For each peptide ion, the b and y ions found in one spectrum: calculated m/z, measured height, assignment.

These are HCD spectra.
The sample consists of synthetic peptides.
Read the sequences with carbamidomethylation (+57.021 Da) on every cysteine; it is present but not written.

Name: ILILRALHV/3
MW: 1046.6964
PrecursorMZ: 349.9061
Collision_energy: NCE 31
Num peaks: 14
118.086 60 y1
227.175 180 b2
255.145 599 y2
340.259 30 b3
354.729 80 y6++
368.229 40 y3
411.271 360 y7++
439.266 70 y4
467.813 240 y8++
595.367 150 y5
680.482 999 b6
708.452 689 y6
793.566 30 b7
821.536 260 y7

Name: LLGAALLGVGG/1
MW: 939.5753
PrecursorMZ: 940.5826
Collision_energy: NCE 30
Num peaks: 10
227.175 120 b2
284.197 170 b3
289.151 50 y4
355.234 120 b4
402.235 60 y5
426.271 999 b5
539.355 759 b6
652.439 130 b7
709.461 160 b8
808.529 50 b9

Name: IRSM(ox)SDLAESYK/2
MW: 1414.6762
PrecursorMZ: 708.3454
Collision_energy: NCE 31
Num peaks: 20
147.113 859 y1
270.192 70 b2
310.176 759 y2
397.208 999 y3
410.205 150 b7++
445.724 180 b8++
510.245 160 b9++
526.251 240 y4
553.761 110 b10++
597.288 210 y5
706.319 509 b6
710.372 440 y6
819.403 360 b7
825.399 40 y7
890.440 460 b8
912.431 60 y8
1019.483 649 b9
1106.515 629 b10
1146.498 130 y10
1269.578 350 b11

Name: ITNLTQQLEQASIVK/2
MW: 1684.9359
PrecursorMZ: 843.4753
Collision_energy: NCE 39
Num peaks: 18
147.113 412 y1
215.139 437 b2
246.181 587 y2
329.182 999 b3
359.265 187 y3
446.297 537 y4
517.334 462 y5
543.314 87 b5
645.393 325 y6
671.372 50 b6
774.436 462 y7
887.520 375 y8
912.515 37 b8
1015.578 237 y9
1143.637 150 y10
1244.684 275 y11
1357.769 37 y12
1471.812 12 y13